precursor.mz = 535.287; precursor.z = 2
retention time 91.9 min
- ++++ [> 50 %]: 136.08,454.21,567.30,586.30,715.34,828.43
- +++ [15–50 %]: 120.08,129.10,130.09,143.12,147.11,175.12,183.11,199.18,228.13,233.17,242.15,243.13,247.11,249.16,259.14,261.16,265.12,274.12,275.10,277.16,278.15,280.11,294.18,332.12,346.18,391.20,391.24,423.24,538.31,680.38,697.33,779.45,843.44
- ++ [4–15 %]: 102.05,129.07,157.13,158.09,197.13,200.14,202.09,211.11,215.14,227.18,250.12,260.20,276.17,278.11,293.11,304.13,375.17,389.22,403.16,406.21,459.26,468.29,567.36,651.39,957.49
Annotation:
* 102.05 = imm(E)
* 120.08 = imm(F)
* 129.07 = b2
* 136.08 = imm(Y)
* 158.09 = y1-NH3
* 175.12 = y1
* 242.15 = b3
* 259.14 = y2-NH3
* 276.17 = y2
* 406.21 = y3-NH3
* 423.24 = y3
* 586.30 = y4
* 697.33 = y5-H2O
* 715.34 = y5
* 828.43 = y6
Leading candidate: AGIIEYFTR
Estimated confidence: 99%
Formula: C50H76N12O14 | Calculated monoisotopic mass: 1068.5604 Da | Explained intensity: 35% | Bonds covered: 7 of 8 | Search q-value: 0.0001 | From protein: SnoaL-like polyketide cyclase (HMPREF0397_0535, D5RBF0) | Location: 48-56 | Residues whose order the peaks leave open: A1-G2
Likely co-fragmented peptide: EYGAIFLMK/2 at m/z 536.28, with y1 147.11, y2 278.15, b2 293.11, y3 391.24, y4 538.31, y5 651.39, y7 779.45

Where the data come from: Sample origin: Fusobacterium nucleatum subsp. nucleatum ATCC 23726. Sample conditions: strain: ATCC 23726; material: cells; genome: NZ_CP028109.1. Digest: trypsin. How were the spectra acquired? On Orbitrap Fusion, using HCD.